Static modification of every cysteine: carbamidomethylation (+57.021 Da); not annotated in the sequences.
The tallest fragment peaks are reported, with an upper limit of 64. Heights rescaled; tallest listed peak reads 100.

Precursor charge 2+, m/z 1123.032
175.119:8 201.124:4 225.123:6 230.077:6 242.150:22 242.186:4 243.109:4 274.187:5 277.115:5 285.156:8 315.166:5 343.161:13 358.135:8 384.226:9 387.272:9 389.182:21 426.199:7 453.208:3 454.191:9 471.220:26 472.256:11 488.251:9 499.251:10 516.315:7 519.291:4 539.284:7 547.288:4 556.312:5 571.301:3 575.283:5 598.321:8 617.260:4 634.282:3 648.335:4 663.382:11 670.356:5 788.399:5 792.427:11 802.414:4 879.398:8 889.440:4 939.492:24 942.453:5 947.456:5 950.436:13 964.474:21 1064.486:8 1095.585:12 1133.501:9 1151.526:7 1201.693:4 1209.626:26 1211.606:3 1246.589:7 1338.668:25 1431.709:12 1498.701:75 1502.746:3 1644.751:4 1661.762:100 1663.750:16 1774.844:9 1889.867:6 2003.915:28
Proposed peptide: IQNDIYCENK[Formyl]FEFELVR
Match probability: 90%
Alternative assignments: nothing close
Modified residues: formylation on K10 | Molecular formula: C100H149N25O32S | Monoisotopic mass: 2244.0521 Da | From protein: PKD domain containing protein (Fjoh_1123, A5FKW5) | Protein's organism: Flavobacterium johnsoniae
Peak assignments: 175.119 is y1, 274.187 is y2, 387.272 is y3, 516.315 is y4, 663.382 is y5, 792.427 is y6, 939.492 is y7, 1095.585 is y8, 1209.626 is y9, 1338.668 is y10, 1498.701 is y11, 1661.762 is y12, 1774.844 is y13, 1889.867 is y14, 2003.915 is y15, 242.150 is b2, 471.220 is b4, 225.123 is b2-NH3, 453.208 is b4-H2O, 454.191 is b4-NH3, 230.077 is internal ND, 243.109 is internal QN, 343.161 is internal NDI, 358.135 is internal QND

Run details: Sample from Flavobacterium johnsoniae. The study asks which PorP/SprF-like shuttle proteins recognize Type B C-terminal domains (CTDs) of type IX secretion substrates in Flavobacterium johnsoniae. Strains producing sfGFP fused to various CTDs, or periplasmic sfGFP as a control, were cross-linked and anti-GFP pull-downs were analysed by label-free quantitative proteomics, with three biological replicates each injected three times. Sample details: strain: CJ1827 (streptomycin-resistant derivative of ATCC 17061); material: cell lysate; medium: Casitone Yeast Extract (CYE); extract: anti-GFP co-immunoprecipitation after DSSO cross-linking. Digest: trypsin. Instrument | Q Exactive Plus. Fragments with a clear isotope pattern were recalculated as singly charged ions.